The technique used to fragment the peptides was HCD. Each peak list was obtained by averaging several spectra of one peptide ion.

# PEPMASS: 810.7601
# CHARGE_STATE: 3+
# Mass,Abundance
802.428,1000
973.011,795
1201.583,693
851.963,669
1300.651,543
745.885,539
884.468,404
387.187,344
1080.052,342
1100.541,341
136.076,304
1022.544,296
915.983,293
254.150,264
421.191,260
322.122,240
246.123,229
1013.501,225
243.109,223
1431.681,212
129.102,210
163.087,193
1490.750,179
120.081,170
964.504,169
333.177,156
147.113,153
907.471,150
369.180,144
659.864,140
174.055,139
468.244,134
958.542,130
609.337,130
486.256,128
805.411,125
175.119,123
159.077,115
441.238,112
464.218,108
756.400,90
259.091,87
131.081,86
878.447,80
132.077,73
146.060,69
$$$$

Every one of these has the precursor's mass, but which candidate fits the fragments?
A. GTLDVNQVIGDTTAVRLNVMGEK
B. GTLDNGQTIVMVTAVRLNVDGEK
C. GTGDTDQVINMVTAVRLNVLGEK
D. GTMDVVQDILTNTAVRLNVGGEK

A

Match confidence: high, 99%
Peak annotations: y1-H2O (129.10), a2 (131.08), y1 (147.11), b2 (159.08), internal NQ (243.11), b3-H2O (254.15), y3 (333.18), b4-H2O (369.18), b4 (387.19), internal VNQV (441.24), y4 (464.22), b5-H2O (468.24), b5 (486.26), y11(2+) (609.34), y12(2+) (659.86), y14(2+) (745.89), y15(2+) (802.43), y16(2+) (851.96), y17-NH3(2+) (907.47), y17(2+) (915.98), y18-NH3(2+) (964.50), y18(2+) (973.01), y19(2+) (1022.54), y20(2+) (1080.05), y14 (1490.75)